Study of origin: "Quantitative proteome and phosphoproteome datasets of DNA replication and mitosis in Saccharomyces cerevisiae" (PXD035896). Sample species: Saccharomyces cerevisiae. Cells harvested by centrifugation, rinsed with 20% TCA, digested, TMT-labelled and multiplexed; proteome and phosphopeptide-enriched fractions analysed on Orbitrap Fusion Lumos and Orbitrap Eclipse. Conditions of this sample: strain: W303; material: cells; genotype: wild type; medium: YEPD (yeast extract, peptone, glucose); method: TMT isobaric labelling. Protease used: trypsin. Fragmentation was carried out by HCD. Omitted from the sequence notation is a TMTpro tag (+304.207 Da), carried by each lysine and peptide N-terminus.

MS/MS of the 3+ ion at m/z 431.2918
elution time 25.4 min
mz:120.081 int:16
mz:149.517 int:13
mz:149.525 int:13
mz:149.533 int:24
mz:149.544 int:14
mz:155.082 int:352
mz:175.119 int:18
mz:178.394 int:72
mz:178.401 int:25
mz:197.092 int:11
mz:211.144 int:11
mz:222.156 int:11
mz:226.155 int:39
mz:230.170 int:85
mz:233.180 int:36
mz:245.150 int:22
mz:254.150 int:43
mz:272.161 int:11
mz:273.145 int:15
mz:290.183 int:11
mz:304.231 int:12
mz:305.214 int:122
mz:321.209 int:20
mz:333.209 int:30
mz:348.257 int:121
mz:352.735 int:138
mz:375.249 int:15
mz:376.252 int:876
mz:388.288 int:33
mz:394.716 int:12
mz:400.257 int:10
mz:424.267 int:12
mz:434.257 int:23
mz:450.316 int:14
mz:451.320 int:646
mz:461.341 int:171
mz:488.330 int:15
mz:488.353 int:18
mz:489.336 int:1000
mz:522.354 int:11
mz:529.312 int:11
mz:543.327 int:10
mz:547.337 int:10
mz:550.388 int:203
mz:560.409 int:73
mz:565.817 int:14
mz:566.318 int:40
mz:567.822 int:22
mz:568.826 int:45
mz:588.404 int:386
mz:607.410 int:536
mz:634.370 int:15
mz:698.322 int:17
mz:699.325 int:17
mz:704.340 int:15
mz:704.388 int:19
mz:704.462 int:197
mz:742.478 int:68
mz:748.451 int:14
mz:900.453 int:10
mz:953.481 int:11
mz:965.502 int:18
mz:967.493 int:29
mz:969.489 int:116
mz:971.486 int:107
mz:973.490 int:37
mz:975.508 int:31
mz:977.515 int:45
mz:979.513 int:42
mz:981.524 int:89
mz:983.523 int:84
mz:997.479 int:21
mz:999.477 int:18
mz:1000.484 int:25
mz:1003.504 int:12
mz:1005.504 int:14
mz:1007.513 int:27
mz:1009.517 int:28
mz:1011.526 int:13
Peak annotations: 451.320: y1; 550.388: y2; 607.410: y3; 704.462: y4; 352.735: y4++; 376.252: b1; 489.336: b2; 588.404: b3; 742.478: b5; 348.257: a1; 461.341: a2; 560.409: a3; 155.082: internal-PG; 254.150: internal-VPG; 305.214: cleaved tag
Sequence: AIVPGVK
Est. probability: 99%
Next best: -
Molecular formula: C48[13C]14H108N10[15N]4O14
Monoisotopic mass: 1290.8521 Da
Share of listed intensity explained: 74%
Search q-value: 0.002
From protein: 60S ribosomal subunit assembly/export protein LOC1 (LOC1, P43586)
Position in protein: 83-89
Residues whose order the peaks leave open: none